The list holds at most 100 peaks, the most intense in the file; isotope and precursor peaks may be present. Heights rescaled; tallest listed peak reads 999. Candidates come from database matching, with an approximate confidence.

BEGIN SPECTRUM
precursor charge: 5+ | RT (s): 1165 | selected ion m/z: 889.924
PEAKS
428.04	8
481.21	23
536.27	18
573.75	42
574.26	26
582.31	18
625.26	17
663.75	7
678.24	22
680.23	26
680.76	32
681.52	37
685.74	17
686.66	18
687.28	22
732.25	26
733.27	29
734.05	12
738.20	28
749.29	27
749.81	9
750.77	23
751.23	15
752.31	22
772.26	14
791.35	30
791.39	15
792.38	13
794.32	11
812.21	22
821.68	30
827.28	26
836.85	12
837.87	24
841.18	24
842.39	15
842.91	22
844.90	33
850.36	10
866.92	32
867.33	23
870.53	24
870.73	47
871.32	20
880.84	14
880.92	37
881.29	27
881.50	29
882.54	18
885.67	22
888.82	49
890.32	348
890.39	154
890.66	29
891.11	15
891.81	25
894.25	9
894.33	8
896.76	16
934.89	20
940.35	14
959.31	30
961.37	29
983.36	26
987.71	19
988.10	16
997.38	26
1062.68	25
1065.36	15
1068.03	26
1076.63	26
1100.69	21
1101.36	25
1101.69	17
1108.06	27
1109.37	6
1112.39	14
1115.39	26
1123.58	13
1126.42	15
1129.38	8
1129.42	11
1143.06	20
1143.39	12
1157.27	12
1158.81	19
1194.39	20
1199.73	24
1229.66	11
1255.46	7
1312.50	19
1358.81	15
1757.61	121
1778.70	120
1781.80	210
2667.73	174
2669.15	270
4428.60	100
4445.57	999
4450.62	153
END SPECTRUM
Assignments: 4445.57 = precursor | 573.75 = y10++ | 961.37 = y17++ | 574.26 = y10++ 13C | 997.38 = b8 | 481.21 = b4 | 1100.69 = b27+++ | 1194.39 = b19++ | 685.74 = b11++ | 1126.42 = b9 | 791.39 = y7 | 792.38 = y7 13C | 1255.46 = b10
Shortlist:
1. LDDHEEEEEEDEEPS(+79.97)HNEDHDADDEDDSHMESAEVEK	uncertain
Observed mass: 4444.584 Da

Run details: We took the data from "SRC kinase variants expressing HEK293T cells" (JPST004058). Source organism: Homo sapiens. Experimental condition: strain: HEK293T; material: cell lysate; extract: TiO2 phosphopeptide enrichment; genotype: GFP only (control). Digestion protease: trypsin.